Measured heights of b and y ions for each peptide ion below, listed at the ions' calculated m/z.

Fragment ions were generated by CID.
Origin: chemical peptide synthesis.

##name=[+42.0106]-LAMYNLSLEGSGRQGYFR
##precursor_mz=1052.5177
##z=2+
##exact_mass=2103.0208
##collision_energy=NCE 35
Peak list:
[322.187,5] <y2>
[358.180,49] <b3>
[485.251,7] <y3>
[514.257,79] <y9²⁺>
[521.243,46] <b4>
[542.272,29] <y4>
[578.778,9] <y10²⁺>
[635.286,26] <b5>
[670.331,39] <y5>
[678.836,16] <y12²⁺>
[717.856,3] <b13²⁺>
[735.378,35] <y13²⁺>
[748.370,87] <b6>
[781.885,3] <b14²⁺>
[792.400,26] <y14²⁺>
[810.396,5] <b15²⁺>
[826.432,7] <y6>
[835.402,15] <b7>
[873.932,15] <y15²⁺>
[883.453,12] <y7>
[939.452,21] <y16²⁺>
[948.486,4] <b8>
[965.462,3] <b17²⁺>
[970.485,10] <y8>
[974.970,15] <y17²⁺>
[1027.507,100] <y9>
[1077.529,3] <b9>
[1156.549,10] <y10>
[1269.633,7] <y11>
[1278.604,4] <b12>
[1356.666,12] <y12>
[1434.705,31] <b13>
[1469.750,1] <y13>
[1562.763,11] <b14>
[1583.792,5] <y14>
[1619.785,5] <b15>
[1746.856,3] <y15>
[1782.848,10] <b16>
[1929.916,21] <b17>
[1948.933,15] <y17>

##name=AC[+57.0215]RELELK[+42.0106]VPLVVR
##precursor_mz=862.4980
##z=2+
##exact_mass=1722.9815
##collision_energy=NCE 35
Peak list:
[274.187,2] <y2>
[373.256,4] <y3>
[388.176,10] <b3>
[426.787,2] <y7²⁺>
[483.329,2] <y8²⁺>
[486.340,5] <y4>
[517.219,8] <b4>
[521.771,6] <b8²⁺>
[571.305,6] <b9²⁺>
[583.393,66] <y5>
[604.392,3] <y10²⁺>
[619.832,3] <b10²⁺>
[630.303,6] <b5>
[668.914,1] <y11²⁺>
[676.374,7] <b11²⁺>
[682.461,32] <y6>
[725.908,7] <b12²⁺>
[746.964,23] <y12²⁺>
[759.345,62] <b6>
[775.442,2] <b13²⁺>
[826.979,10] <y13²⁺>
[852.567,53] <y7>
[872.429,6] <b7>
[965.651,100] <y8>
[1042.535,32] <b8>
[1094.693,39] <y9>
[1141.603,71] <b9>
[1207.777,38] <y10>
[1336.820,37] <y11>
[1351.740,13] <b11>
[1450.809,15] <b12>
[1549.877,37] <b13>

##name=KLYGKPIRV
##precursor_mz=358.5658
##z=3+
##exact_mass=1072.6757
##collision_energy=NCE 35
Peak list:
[194.139,7] <y3²⁺>
[242.666,86] <y4²⁺>
[274.187,4] <y2>
[295.687,12] <b5²⁺>
[306.713,1] <y5²⁺>
[335.224,2] <y6²⁺>
[344.213,1] <b6²⁺>
[387.271,15] <y3>
[405.250,3] <b3>
[416.756,50] <y7²⁺>
[462.271,10] <b4>
[473.298,100] <y8²⁺>
[478.806,3] <b8²⁺>
[484.324,78] <y4>
[590.366,12] <b5>
[669.441,4] <y6>

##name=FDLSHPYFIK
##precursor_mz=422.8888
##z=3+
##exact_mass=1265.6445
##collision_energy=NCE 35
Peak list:
[263.103,15] <b2>
[300.642,2] <b5²⁺>
[334.194,19] <y5²⁺>
[376.187,1] <b3>
[402.724,9] <y6²⁺>
[407.265,1] <y3>
[446.240,13] <y7²⁺>
[502.782,100] <y8²⁺>
[504.235,2] <b8²⁺>
[560.295,38] <y9²⁺>
[560.777,33] <b9²⁺>
[600.278,4] <b5>
[667.381,7] <y5>

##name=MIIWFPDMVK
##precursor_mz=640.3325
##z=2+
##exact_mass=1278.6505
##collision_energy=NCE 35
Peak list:
[245.132,34] <b2>
[246.181,3] <y2>
[358.216,24] <b3>
[377.222,1] <y3>
[492.249,1] <y4>
[518.270,61] <y8²⁺>
[544.295,27] <b4>
[574.812,3] <y9²⁺>
[589.301,32] <y5>
[691.364,16] <b5>
[736.370,65] <y6>
[903.443,2] <b7>
[922.449,100] <y7>
[1034.484,4] <b8>
[1035.533,77] <y8>
[1133.552,6] <b9>
[1148.617,3] <y9>